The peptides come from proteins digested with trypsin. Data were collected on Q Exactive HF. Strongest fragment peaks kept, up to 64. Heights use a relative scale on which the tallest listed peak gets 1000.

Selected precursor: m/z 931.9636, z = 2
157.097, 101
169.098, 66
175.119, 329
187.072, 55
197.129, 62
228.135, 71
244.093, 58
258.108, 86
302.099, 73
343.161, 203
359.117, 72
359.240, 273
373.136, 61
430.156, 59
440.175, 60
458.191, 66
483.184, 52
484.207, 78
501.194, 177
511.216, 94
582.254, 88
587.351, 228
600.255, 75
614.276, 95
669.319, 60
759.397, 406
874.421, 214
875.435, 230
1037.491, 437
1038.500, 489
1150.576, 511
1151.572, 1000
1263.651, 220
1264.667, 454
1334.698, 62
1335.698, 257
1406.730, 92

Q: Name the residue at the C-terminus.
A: Arginine, i.e. R.

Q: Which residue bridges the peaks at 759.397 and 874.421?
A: A difference of 115.024 is observed; it matches aspartate (D), residue mass 115.027.

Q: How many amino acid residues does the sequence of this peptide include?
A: Length: 18 residues.

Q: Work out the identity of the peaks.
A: 175.119 y1; 359.240 y3; 587.351 y5; 759.397 y7; 874.421 y8; 1037.491 y9; 1150.576 y10; 1263.651 y11; 1334.698 y12; 157.097 b2; 228.135 b3; 343.161 b4; 458.191 b5; 600.255 b7; 440.175 b5-H2O; 511.216 b6-H2O; 582.254 b7-H2O; 187.072 AD internal; 244.093 GAD internal; 258.108 DAA internal; 302.099 ADD internal; 359.117 GADD internal; 373.136 ADDA internal; 1038.500 y9 iso1

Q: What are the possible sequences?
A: VGADDAAILYDGDLDALR
Probability correct: 0.99

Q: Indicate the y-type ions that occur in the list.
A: y1, y3, y5, y7, y8, y9, y10, y11 and y12.